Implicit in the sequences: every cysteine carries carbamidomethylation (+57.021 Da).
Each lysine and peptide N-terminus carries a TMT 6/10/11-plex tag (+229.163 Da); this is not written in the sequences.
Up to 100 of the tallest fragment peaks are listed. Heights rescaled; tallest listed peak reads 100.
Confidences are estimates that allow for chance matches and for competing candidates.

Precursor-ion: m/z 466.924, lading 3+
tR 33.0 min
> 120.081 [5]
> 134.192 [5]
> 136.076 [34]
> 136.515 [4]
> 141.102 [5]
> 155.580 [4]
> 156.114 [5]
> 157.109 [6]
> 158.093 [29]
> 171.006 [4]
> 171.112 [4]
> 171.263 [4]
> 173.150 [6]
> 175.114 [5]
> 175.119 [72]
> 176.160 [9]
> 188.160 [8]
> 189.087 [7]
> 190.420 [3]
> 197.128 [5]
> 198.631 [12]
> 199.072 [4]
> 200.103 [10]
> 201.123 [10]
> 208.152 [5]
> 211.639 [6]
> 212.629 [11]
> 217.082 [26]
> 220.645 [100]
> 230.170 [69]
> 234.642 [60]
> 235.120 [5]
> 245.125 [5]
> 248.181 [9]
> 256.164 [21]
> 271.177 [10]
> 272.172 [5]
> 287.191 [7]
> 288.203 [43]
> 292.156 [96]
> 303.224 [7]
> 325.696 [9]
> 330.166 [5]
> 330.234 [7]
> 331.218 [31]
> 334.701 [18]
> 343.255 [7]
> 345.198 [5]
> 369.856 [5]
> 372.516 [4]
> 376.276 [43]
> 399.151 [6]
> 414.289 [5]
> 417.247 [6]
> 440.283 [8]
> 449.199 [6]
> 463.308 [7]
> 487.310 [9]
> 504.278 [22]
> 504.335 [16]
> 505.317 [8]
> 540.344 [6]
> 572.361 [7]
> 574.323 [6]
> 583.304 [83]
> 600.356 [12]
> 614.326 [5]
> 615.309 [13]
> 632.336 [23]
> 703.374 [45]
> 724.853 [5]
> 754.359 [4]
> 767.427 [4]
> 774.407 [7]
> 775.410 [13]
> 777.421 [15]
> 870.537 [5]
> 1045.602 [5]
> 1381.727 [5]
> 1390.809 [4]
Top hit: THDIAQSEIR (almost certain, 99%)
Modifications: only the fixed ones | Monoisotopic mass: 1397.7466 Da | Explained intensity: 55% | Backbone bonds with an ion: 9 of 9 | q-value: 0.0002 | Protein's organism: Mus musculus
Matched peaks: 292.156 -> b3++; 583.304 -> b3; 175.119 -> y1; 230.170 -> tag ion; 234.642 -> b2++; 703.374 -> y6; 288.203 -> y2; 331.218 -> b1; 158.093 -> y1-NH3; 217.082 -> internal-SE; 632.336 -> y5; 504.278 -> y4; 615.309 -> y5-NH3; 271.177 -> y2-NH3; 200.103 -> internal-AQ; 440.283 -> a2; 303.224 -> a1; 189.087 -> internal-SE-CO; 157.109 -> y1-H2O; 417.247 -> y3; 614.326 -> y5-H2O; 330.166 -> internal-SEI; 767.427 -> b5; 199.072 -> internal-SE-H2O

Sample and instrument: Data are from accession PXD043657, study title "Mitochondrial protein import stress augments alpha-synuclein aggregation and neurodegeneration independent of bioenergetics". The biological source of the sample is Mus musculus. The sample: material: spinal cord, Triton X-100 insoluble fraction; extract: 0.5% Triton X-100 insoluble fraction. Enzyme used for proteolysis: trypsin. MS instrument: Orbitrap Fusion Lumos.